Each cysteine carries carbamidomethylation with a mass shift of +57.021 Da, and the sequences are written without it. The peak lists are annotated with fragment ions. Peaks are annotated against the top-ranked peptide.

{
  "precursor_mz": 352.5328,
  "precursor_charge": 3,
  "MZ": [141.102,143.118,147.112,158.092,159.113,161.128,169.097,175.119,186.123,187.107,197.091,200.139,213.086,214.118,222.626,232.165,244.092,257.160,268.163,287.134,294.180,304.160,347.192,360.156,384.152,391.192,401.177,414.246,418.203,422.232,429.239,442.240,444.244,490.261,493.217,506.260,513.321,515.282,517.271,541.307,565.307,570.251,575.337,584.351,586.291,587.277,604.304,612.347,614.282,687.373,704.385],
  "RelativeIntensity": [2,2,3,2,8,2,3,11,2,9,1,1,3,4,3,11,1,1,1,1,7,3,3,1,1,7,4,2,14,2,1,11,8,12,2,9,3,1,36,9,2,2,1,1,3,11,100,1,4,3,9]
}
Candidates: unknown
Measured neutral mass: 1054.577 Da

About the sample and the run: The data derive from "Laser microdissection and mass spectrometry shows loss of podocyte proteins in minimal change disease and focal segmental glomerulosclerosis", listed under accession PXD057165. Organism of origin: Homo sapiens. Recorded for this sample: material: kidney glomeruli (laser-microdissected, FFPE biopsy); clinical group: membranous nephropathy. Digestion protease: trypsin. Instrument | Q Exactive.